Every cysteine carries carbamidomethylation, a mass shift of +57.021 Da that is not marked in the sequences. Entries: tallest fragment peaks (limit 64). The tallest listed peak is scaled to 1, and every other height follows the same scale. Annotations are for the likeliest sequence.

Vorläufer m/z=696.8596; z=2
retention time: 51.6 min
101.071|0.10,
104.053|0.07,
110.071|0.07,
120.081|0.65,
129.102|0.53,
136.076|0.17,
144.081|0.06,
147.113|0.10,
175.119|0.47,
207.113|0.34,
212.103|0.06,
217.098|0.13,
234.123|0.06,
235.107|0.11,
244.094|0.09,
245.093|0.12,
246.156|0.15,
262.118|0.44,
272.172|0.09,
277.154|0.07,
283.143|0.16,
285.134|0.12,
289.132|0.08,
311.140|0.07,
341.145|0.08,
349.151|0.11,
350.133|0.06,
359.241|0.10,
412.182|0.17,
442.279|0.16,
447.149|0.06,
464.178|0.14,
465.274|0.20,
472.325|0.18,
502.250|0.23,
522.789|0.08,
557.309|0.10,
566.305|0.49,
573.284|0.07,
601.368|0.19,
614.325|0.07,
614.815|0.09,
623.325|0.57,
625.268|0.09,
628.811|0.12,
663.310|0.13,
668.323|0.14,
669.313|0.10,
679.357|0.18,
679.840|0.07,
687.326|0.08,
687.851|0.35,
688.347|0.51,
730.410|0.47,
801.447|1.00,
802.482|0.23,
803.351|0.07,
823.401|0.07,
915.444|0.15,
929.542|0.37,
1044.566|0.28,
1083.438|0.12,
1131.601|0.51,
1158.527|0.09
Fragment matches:
175.119: y1
246.156: y2
359.241: y3
472.325: y4
601.368: y5
730.410: y6
801.447: y7
929.542: y8
465.274: y8^2
1044.566: y9
522.789: y9^2
1131.601: y10
566.305: y10^2
623.325: y11^2
262.118: b2
349.151: b3
464.178: b4
663.310: b6
614.325: y11-H2O^2
614.815: y11-NH3^2
245.093: b2-NH3
447.149: b4-NH3
234.123: a2
687.851: p-H2O^2
688.347: p-NH3^2
120.081: imm F
First choice: FNSDKAEELIAR
Match probability: 0.99
Competing matches: none close
Modifications: none
Elemental formula: C60H97N17O21
Theoretical neutral mass: 1391.7045 Da
Cleavages seen: 11 of 11
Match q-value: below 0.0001

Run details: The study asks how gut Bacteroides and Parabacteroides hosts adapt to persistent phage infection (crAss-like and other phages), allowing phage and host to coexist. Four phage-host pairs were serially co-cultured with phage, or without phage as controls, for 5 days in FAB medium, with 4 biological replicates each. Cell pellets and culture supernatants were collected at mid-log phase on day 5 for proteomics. Protease for the digest: trypsin. Instrument: Orbitrap Exploris 480; fragmentation: HCD.